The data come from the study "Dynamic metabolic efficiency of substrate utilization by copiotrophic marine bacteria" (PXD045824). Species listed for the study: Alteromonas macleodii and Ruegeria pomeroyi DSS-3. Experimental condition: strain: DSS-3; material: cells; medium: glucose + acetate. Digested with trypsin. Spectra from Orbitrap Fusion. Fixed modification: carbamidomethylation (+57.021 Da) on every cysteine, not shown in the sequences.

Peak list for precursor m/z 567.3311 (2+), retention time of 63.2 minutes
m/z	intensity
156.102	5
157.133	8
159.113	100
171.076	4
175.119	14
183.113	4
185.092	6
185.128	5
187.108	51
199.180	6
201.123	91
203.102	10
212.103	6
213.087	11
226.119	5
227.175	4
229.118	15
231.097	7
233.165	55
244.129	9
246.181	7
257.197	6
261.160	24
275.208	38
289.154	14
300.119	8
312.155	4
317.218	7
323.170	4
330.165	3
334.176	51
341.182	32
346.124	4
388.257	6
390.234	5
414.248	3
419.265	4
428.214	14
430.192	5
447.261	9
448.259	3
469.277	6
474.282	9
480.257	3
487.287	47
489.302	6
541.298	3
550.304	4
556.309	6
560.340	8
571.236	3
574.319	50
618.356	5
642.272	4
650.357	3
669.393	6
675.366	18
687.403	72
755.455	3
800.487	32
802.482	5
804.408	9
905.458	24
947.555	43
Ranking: {"SVFIISPDKK": "99%"}
Modifications: none
Error: -1.4 ppm
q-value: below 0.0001
Protein's organism: Ruegeria pomeroyi
Observed mass: 1132.648 Da
Residues whose order the peaks leave open: S1-V2
Labelled peaks: a2 = 159.113, int(IS-H2O) = 183.113, int(SP) = 185.092, b2 = 187.108, int(II-CO) = 199.180, int(IS) = 201.123, int(PD) = 213.087, int(II) = 227.175, int(FI-CO) = 233.165, int(DK) = 244.129, y2-H2O = 257.197, int(FI) = 261.160, y2 = 275.208, int(SPD) = 300.119, b3 = 334.176, int(PDK) = 341.182, y3 = 390.234, a4 = 419.265, int(SPDK) = 428.214, b4 = 447.261, y4-H2O = 469.277, y8++ = 474.282, y4 = 487.287, y5-H2O = 556.309, b5 = 560.340, y5 = 574.319, y6-H2O = 669.393, y6 = 687.403, y7 = 800.487, y8 = 947.555
Another precursor seems to contribute: DITEDATAAVK, 2+, precursor 567.29. Ions: b2 = 229.118, y2 = 246.181, y3 = 317.218, b3 = 330.165, y4 = 388.257, y5 = 489.302, y7 = 675.366, y8 = 804.408, y9 = 905.458